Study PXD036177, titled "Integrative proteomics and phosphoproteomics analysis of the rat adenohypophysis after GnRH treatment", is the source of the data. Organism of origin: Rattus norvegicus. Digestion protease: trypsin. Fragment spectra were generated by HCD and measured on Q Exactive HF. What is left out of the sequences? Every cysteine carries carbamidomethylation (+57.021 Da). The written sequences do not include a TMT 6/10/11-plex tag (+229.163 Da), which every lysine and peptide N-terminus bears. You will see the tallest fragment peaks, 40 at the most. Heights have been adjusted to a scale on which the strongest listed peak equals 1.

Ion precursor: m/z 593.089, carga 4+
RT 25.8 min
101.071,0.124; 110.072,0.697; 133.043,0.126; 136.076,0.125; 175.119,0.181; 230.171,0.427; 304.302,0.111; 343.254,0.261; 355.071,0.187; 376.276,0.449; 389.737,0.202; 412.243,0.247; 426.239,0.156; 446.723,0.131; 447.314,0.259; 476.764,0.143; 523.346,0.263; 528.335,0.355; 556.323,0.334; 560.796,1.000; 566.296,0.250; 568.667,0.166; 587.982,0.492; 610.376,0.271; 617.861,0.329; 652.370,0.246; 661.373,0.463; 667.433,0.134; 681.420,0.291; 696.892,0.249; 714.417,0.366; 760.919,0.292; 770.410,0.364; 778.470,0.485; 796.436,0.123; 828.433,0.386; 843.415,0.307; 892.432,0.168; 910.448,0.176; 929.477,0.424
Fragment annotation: 376.28 [y1]; 523.35 [y2]; 681.42 [y4]; 778.47 [y5]; 389.74 [y5^2]; 617.86 [b8^2]; 661.37 [b9^2]; 696.89 [b10^2]; 760.92 [b11^2]; 796.44 [b12^2]; 652.37 [b9-H2O^2]; 101.07 [imm Q]; 230.17 [tag ion]
Top candidate: KTTATSGESAQAPSAFK
Confidence in the match: 98%
Alternatives: none
Elemental formula: C95[13C]12H176N23[15N]3O33
Monoisotopic mass: 2368.3207 Da
Backbone bonds with an ion: 8 of 16
Protein match: Microtubule-associated protein 2 (Map2, P15146)
Species: Rattus norvegicus
Neutral mass: 2368.327 Da
Order not shown by the fragments: K1-E8, S14-A15
Looks chimeric with: NALWHTGNTPGQVR (3+), giving 175.12 [y1]; 528.34 [b3]; 556.32 [y5]; 714.42 [b4]; 828.43 [y8]; 929.48 [y9]